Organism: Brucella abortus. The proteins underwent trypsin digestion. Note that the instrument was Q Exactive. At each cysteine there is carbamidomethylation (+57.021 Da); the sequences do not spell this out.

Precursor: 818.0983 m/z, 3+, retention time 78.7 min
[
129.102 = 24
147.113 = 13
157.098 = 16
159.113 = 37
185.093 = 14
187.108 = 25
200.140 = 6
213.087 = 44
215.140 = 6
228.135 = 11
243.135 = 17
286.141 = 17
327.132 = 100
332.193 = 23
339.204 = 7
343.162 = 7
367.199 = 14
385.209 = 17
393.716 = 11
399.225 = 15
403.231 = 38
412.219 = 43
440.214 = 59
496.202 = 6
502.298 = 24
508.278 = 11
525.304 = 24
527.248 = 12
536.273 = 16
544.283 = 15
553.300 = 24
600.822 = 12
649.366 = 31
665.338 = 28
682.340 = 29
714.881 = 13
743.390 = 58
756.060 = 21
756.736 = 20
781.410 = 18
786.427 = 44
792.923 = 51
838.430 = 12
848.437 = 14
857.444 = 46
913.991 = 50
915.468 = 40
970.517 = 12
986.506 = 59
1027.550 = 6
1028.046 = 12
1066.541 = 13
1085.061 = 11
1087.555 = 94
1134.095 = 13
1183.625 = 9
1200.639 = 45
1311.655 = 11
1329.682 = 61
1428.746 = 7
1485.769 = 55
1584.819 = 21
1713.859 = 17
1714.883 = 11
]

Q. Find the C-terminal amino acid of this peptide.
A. K, that is, lysine.

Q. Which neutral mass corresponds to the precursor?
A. 2451.273 Da, where the mass equals 3 times (m/z − 1.00728).

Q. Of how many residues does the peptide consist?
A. 23 amino acid residues.

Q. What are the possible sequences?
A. VSPDNLLEVGVEITAEHFVAGQK - 99%

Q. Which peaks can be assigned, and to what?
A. 129.10 y1-H2O; 147.11 y1; 157.10 int(VG); 159.11 a2; 185.09 int(SP); 187.11 b2; 200.14 int(NL-CO); 213.09 int(PD); 215.14 int(IT); 228.14 int(NL); 243.14 int(LE); 286.14 int(EVG); 327.13 int(PDN); 332.19 y3; 343.16 int(DNL); 385.21 int(EVGV); 393.72 y7++; 399.23 int(LEVG); 403.23 y4; 440.21 int(PDNL); 496.20 b5-NH3; 502.30 y5; 544.28 y10++; 553.30 int(PDNLL); 600.82 y11++; 649.37 y6; 665.34 y12++; 682.34 int(PDNLLE); 714.88 y13++; 743.39 y14++; 756.06 y21+++; 786.43 y7; 792.92 y15++; 848.44 y16-H2O++; 857.44 y16++; 913.99 y17++; 915.47 y8; 986.51 y9; 1027.55 y19++; 1028.05 y19++ M+1; 1085.06 y20++; 1087.56 y10; 1200.64 y11; 1311.66 y12-H2O; 1329.68 y12; 1428.75 y13; 1485.77 y14